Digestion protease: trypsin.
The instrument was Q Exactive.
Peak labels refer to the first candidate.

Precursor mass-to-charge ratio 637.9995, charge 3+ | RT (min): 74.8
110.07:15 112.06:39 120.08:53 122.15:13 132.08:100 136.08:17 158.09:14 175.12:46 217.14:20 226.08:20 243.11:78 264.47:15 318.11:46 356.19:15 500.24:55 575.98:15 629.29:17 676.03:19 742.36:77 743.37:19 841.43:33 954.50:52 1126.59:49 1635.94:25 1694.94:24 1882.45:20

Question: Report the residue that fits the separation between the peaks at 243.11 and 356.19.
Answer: The gap equals 113.08 and corresponds to leucine or isoleucine (L/I), which has a residue mass of 113.08.

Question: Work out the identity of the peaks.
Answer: 175.12 y1+ +R, 500.24 y4+ +GMH, 629.29 y5+ +E, 742.36 y6+ +I, 841.43 y7+ +V, 954.50 y8+ +L, 1126.59 y10+ +TA, 243.11 b2+ +NQ, 356.19 b3+ +I, 158.09 y1-NH3+, 226.08 b2-NH3+, 318.11 internal-MAD, 110.07 H immonium

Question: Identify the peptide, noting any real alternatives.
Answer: NQIMADITALVIEGMHR
Probability: 99%

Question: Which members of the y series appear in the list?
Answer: y1, y4, y5, y6, y7, y8 and y10.